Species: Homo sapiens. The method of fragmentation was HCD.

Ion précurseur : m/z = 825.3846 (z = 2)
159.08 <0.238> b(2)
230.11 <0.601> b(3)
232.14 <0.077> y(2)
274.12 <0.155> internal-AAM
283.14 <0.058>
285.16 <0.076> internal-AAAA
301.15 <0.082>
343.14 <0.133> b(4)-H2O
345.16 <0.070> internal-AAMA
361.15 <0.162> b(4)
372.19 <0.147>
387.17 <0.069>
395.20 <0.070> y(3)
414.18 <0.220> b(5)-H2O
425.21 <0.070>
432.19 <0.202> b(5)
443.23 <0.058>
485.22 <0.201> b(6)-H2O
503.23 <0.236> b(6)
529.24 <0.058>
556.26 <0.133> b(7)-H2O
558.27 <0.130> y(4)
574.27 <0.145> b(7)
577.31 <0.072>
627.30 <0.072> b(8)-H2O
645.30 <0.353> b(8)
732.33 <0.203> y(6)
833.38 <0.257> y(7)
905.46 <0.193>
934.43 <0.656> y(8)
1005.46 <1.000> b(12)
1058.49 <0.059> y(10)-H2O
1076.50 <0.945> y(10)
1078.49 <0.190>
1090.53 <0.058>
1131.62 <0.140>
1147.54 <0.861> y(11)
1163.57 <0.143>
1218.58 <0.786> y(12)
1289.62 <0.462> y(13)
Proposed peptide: SAAMAAAAATTSSYYGR (high)
Elemental formula: C69H108N20O25S
Calculated monoisotopic mass: 1648.7515 Da
Explained intensity: 86%
Source protein: RNA-binding protein 4B (RBM4B, Q9BQ04)
Taxon: Homo sapiens
Neutral mass: 1648.755 Da
Order not fixed by the main ion series: S1-A2, G16-R17